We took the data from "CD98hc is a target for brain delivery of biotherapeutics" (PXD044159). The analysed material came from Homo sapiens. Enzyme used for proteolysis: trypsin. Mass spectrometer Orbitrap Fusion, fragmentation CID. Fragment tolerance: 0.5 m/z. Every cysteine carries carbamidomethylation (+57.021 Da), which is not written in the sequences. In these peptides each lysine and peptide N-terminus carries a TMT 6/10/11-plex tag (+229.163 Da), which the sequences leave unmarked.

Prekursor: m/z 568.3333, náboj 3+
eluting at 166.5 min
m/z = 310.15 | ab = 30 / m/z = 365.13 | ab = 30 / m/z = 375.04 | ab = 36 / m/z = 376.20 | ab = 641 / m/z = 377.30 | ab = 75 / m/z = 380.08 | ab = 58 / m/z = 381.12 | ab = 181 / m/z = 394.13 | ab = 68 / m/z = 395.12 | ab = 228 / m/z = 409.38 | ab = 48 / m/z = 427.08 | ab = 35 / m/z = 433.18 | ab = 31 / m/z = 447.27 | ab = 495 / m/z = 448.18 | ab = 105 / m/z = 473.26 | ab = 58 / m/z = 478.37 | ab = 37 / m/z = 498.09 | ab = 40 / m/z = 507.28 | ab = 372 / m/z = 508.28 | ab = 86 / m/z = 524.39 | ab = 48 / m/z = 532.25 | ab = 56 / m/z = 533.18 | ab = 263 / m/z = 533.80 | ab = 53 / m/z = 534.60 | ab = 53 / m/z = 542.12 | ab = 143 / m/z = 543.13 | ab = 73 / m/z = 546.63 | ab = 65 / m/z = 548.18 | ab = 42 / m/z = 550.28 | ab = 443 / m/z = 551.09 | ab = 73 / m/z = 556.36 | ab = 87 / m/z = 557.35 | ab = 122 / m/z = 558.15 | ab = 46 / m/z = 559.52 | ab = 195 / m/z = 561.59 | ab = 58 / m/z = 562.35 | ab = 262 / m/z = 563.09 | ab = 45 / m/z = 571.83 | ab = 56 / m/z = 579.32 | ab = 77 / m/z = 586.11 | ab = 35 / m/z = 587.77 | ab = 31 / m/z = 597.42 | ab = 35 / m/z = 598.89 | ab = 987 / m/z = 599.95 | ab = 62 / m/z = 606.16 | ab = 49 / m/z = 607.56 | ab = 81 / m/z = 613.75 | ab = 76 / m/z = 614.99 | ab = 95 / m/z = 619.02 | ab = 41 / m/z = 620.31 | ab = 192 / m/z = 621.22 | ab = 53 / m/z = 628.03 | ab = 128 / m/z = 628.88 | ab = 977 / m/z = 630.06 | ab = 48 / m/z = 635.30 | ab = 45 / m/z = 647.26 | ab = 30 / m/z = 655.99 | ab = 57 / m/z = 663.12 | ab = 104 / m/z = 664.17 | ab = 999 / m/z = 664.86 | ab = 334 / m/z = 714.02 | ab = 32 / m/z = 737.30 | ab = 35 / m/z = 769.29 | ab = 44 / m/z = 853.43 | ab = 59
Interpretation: YVYVVTELMK
Conf.: 90%
Theoretical neutral mass: 1701.9781 Da; Error: -0.0 ppm; Bond coverage: 4 of 9; Protein match: Ribosomal protein S6 kinase alpha-3 (RPS6KA3, P51812); Position in protein: 488-497; Organism: Homo sapiens
Fragment assignments: 376.20 = y1; 377.30 = y1 13C; 507.28 = y2; 508.28 = y2 13C; 533.18 = b7-H2O++; 542.12 = b7++; 562.35 = prec-H2O+++; 598.89 = b8++; 620.31 = y3; 621.22 = y3 13C; 664.17 = b9++; 853.43 = b5